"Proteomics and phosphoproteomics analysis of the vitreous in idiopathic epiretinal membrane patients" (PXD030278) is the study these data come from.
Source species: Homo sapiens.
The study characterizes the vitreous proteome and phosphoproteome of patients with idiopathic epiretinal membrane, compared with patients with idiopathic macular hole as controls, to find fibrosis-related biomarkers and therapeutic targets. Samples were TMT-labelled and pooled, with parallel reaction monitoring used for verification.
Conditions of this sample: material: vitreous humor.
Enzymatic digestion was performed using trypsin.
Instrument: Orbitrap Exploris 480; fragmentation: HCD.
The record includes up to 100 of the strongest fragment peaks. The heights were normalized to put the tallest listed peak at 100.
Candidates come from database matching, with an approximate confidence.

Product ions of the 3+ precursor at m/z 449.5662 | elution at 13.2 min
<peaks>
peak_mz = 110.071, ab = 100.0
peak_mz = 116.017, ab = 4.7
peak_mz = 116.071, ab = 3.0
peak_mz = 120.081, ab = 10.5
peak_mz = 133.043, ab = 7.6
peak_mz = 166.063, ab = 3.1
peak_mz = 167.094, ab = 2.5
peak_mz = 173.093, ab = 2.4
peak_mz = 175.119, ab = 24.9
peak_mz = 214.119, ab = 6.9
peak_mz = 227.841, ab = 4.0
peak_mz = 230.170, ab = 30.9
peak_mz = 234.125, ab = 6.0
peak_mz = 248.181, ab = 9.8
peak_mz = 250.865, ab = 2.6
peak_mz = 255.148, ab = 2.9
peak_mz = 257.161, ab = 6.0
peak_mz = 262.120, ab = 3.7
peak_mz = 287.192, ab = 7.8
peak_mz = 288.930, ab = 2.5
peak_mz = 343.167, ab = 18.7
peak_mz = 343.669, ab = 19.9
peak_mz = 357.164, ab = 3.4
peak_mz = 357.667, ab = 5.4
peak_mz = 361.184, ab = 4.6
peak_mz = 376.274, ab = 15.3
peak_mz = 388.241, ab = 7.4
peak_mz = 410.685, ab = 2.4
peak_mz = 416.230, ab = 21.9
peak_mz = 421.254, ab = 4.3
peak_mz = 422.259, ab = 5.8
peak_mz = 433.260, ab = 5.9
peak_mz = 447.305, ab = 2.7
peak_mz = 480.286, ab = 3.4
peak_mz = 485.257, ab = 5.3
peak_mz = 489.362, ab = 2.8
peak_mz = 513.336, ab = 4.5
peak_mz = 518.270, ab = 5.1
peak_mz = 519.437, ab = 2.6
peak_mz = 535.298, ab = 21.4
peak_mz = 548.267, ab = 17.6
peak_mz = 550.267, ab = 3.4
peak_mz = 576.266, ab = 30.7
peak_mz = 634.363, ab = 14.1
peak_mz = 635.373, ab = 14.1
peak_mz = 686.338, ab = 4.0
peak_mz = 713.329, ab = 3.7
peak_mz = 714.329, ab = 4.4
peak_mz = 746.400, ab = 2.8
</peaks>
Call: [TMT6plex]-GEC[Carbamidomethyl]HVNFVR (99%)
Elemental formula: C55[13C]4H92N17[15N]O16S
Error: +0.3 ppm
Matched intensity: 68%
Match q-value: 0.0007
Source protein: Beta-mannosidase (MANBA, O00462)
Position in protein: 174-182
Protein's organism: Homo sapiens
Measured neutral mass: 1345.677 Da
Residues the ladder does not order: F7-V8
Peak labels: 175.119 (y1), 421.254 (y3), 535.298 (y4), 634.363 (y5), 287.192 (b1), 416.230 (b2), 576.266 (b3), 713.329 (b4), 357.164 (b4 2+), 257.161 (y2-NH3), 518.270 (y4-NH3), 388.241 (a2), 548.267 (a3), 214.119 (VN internal), 234.125 (NF-CO internal), 262.120 (NF internal), 361.184 (VNF internal), 110.071 (immonium H), 120.081 (immonium F), 133.043 (immonium C(cam)), 230.170 (whole tag)